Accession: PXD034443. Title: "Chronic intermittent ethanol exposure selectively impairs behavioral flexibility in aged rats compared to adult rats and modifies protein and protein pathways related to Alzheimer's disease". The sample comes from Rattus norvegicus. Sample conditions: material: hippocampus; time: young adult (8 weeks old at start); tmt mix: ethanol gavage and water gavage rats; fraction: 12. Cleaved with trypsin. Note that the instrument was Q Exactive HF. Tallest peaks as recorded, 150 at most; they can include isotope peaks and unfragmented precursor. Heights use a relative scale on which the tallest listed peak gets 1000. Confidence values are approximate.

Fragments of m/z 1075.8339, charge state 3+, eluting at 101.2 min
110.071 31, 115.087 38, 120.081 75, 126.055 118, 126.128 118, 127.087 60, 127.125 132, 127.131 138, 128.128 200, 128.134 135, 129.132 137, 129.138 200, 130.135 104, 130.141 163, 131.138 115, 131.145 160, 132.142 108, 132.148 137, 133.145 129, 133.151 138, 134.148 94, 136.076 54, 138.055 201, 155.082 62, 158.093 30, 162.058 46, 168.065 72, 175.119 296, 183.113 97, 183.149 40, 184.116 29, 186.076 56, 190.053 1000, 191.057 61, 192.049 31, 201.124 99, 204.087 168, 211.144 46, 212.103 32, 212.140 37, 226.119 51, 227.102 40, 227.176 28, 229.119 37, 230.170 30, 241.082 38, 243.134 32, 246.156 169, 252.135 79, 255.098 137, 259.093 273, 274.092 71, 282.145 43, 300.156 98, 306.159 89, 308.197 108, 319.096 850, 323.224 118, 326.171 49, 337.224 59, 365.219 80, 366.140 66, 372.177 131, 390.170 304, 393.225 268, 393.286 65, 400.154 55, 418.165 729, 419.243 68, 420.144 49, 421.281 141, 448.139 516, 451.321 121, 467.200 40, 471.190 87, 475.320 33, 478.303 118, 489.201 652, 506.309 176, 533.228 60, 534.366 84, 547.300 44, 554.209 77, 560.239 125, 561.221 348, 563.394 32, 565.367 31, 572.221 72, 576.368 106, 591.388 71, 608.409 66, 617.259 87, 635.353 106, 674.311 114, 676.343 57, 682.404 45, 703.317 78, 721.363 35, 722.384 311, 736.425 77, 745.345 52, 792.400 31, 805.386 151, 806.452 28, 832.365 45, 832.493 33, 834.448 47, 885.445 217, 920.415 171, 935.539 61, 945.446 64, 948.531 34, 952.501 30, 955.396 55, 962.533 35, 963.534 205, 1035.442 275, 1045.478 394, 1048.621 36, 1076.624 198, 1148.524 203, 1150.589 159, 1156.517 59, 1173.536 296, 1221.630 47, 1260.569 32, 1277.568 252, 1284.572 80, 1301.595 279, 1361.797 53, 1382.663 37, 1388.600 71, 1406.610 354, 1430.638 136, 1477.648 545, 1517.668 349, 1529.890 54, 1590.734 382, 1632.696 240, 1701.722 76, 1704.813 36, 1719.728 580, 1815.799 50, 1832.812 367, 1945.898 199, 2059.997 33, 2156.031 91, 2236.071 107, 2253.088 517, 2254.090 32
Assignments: y1 at 175.119; y2 at 246.156; y3 at 393.225; y4 at 506.309; y5 at 635.353; y6 at 722.384; y7 at 885.445; y8 at 1045.478; y9 at 1173.536; y10 at 1301.595; y11 at 1430.638; y12 at 1517.668; y13 at 1632.696; y14 at 1719.728; y15 at 1832.812; y16 at 1945.898; y18 at 2156.031; y19 at 2253.088; b1 at 190.053; b2 at 319.096; b3 at 418.165; b4 at 489.201; b5 at 560.239; b6 at 617.259; y1-NH3 at 158.093; y9-NH3 at 1156.517; y10-NH3 at 1284.572; y14-H2O at 1701.722; y15-NH3 at 1815.799; y19-NH3 at 2236.071; b2-CH4SO at 255.098; b3-H2O at 400.154; b4-H2O at 471.190; b12-H2O at 955.396; a1 at 162.058; a3 at 390.170; int(GP-CO) at 127.087; int(GP) at 155.082; int(LS-H2O) at 183.113; int(PL-CO) at 183.149; int(LS) at 201.124; int(PL) at 211.144; int(AGP) at 226.119; int(LL) at 227.176; int(EV) at 229.119; int(EL) at 243.134; int(GPP) at 252.135; int(EVA-H2O) at 282.145; int(EVA) at 300.156; int(PPL) at 308.197; int(GPPL) at 365.219; int(PPLL) at 421.281; int(PPLLL) at 534.366; imm. F at 120.081; imm. Y at 136.076; reporter at 126.128; reporter at 127.125; reporter at 127.131; reporter at 128.128; reporter at 128.134; reporter at 129.132; reporter at 129.138; reporter at 130.135; reporter at 130.141; reporter at 131.138; reporter at 131.145; reporter at 132.142; reporter at 132.148; reporter at 133.145; reporter at 133.151; reporter at 134.148; int(LS-H2O) isotope at 184.116; b1 isotope at 191.057; y19 isotope at 2254.090
Proposed sequence: [Acetyl]-M[Oxidation]EVAAGGGGGAGPPLLLSDSEQQC[Carbamidomethyl]YSELFAR
Match probability: 99%
Mods: acetylation on the N-terminus, oxidation on M1 and carbamidomethylation on C24
Formula: C137H213N37O49S2
Calculated mass: 3224.4754 Da
Error: +1.4 ppm
Intensity explained: 63%
Bond coverage: 24 of 30
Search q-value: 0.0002
Protein: Similar to RalBP1 associated Eps domain containing protein 2 (RalBP1-interacting protein 2) (Predicted) (Reps2, A6K2P2)
Residues: 1-31
Protein's organism: Rattus norvegicus
Order not fixed by the main ion series: G7-G12, P14-L15